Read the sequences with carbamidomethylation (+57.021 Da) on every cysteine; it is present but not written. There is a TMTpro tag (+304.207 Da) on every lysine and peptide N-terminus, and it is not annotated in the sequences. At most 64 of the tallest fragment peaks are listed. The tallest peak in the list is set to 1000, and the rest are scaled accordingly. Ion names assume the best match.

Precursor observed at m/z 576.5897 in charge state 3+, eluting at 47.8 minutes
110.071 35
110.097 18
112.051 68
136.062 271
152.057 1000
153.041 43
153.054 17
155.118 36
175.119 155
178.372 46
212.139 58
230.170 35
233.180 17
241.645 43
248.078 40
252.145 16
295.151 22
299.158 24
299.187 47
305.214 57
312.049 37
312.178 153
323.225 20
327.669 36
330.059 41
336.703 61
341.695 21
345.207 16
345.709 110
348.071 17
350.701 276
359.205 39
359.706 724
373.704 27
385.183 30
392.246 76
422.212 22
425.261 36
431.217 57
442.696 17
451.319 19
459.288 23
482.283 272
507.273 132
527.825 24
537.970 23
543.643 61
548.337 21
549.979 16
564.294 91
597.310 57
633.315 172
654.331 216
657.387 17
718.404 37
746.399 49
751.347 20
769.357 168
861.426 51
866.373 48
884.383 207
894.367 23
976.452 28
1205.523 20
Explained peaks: imm(H) (110.071) | y1 (175.119) | y4^2+ (241.645) | y2-17 (295.151) | y5^2+ (299.158) | intact tag (305.214) | y2 (312.178) | y6^2+ (327.669) | y7^2+ (385.183) | b1 (392.246) | y3 (425.261) | y8^2+ (442.696) | y4 (482.283) | b2 (507.273) | b3 (564.294) | y5 (597.310) | b4-98 (633.315) | y6 (654.331) | b5-98 (746.399) | y7-18 (751.347) | y7 (769.357) | b6-98 (861.426) | y8-18 (866.373) | y8 (884.383) | b7-98 (976.452) | b10-98 (1205.523)
Shortlist:
1) SDGS(+79.97)LDDGDGIHR (99%)
PTMs: phosphorylation on S4
Explained intensity: 39%
Bond coverage: 11 of 12
From protein: Serine incorporator 1 (Serinc1, Q9QZI8)
Location: 361-373
Species: Mus musculus
Precursor neutral mass: 1726.747 Da
Order not shown by the fragments: S4-L5

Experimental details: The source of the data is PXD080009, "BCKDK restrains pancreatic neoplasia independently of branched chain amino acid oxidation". Source species: Mus musculus. Recorded for this sample: material: pancreas tissue; extract: phosphopeptide enrichment (Fe-NTA). Enzyme used for proteolysis: trypsin. Peptides were fragmented with HCD and the spectra were recorded on Orbitrap Fusion Lumos.